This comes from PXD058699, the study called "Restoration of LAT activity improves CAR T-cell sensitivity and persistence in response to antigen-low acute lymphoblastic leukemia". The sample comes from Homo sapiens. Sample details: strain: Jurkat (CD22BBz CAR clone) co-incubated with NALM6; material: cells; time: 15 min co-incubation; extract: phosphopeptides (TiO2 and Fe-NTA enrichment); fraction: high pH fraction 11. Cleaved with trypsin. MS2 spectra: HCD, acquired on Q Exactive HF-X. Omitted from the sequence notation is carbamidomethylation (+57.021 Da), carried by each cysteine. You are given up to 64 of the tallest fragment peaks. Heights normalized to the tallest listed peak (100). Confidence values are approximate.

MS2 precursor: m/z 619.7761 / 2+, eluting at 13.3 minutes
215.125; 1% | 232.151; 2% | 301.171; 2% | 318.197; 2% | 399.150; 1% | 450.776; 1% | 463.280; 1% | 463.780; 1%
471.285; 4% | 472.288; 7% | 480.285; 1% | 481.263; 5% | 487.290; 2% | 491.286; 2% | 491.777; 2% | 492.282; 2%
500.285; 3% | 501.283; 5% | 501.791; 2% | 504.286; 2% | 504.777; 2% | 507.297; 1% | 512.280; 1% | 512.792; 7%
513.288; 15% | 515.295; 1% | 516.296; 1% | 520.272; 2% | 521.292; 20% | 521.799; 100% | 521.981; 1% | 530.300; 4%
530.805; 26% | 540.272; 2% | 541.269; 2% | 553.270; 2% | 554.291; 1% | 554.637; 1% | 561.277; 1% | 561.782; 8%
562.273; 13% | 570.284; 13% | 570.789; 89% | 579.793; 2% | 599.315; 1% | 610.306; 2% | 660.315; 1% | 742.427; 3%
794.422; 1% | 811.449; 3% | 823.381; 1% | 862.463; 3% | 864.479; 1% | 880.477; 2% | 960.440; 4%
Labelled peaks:
- 232.151: b2-H3PO4
- 301.171: y2-NH3
- 318.197: y2
- 399.150: b3-H3PO4
- 481.263: y3
- 487.290: y7-H3PO4^2
- 570.789: prec-H3PO4^2
- 610.306: y4
- 660.315: b5-H3PO4
- 742.427: y5
- 811.449: y6-H3PO4
- 823.381: b6-H3PO4
- 960.440: b7-H3PO4
Rank 1: S(ph)R(+6)S(ph)K(+4)EYHR(+6)
Match confidence: almost certain
Alternative assignments: none
Modifications: phosphorylation on S1, a heavy SILAC label on R2, phosphorylation on S3, a SILAC label on K4 and a heavy SILAC label on R8
Chemical formula: C32[13C]12H69[2H]4N17O20P2
Error: +2.4 ppm
Explained intensity: 31%
Backbone bonds with an ion: 4 of 7
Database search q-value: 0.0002
Species: Homo sapiens
Measured neutral mass: 1237.538 Da